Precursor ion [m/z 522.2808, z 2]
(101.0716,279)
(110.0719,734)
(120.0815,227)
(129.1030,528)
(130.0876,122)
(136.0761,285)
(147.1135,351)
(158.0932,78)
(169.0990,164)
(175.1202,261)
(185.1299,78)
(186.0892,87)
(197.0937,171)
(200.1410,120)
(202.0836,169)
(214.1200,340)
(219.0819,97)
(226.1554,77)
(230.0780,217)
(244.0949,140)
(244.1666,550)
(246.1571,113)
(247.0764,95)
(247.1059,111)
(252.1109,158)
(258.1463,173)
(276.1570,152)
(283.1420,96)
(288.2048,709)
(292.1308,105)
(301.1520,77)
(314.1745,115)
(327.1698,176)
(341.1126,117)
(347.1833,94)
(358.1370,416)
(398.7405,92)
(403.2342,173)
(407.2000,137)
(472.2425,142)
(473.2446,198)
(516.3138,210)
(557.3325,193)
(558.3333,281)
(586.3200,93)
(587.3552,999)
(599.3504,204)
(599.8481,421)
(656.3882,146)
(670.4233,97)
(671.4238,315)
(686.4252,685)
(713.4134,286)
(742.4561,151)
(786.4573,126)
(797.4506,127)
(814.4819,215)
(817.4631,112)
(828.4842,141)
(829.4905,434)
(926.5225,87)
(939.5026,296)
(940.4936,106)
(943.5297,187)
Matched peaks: {"101.0716": "immonium Q", "158.0932": "y1-NH3", "175.1202": "y1", "202.0836": "a2", "230.0780": "b2", "288.2048": "y2", "341.1126": "b3-NH3", "358.1370": "b3", "398.7405": "y7-H2O^2", "403.2342": "y3", "516.3138": "y4", "587.3552": "y5", "686.4252": "y6", "797.4506": "y7-NH3", "814.4819": "y7"}
Likeliest peptide: NDQVALDLR (99%)
Molecular formula: C43H74N14O16
Monoisotopic mass: 1042.5407 Da
Precursor error: +6.1 ppm
Matched intensity: 33%
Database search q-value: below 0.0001
Protein: Argininosuccinate lyase (argH, A0A8S0WM05)
Location: 109-117
Neutral mass: 1042.547 Da
Residues the ladder does not order: N1-D2

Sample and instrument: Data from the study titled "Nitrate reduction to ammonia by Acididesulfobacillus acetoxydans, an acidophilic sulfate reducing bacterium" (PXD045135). Origin (species): Acididesulfobacillus acetoxydans. Peptides were produced with trypsin as the protease. Measured on Orbitrap Exploris 480 (HCD).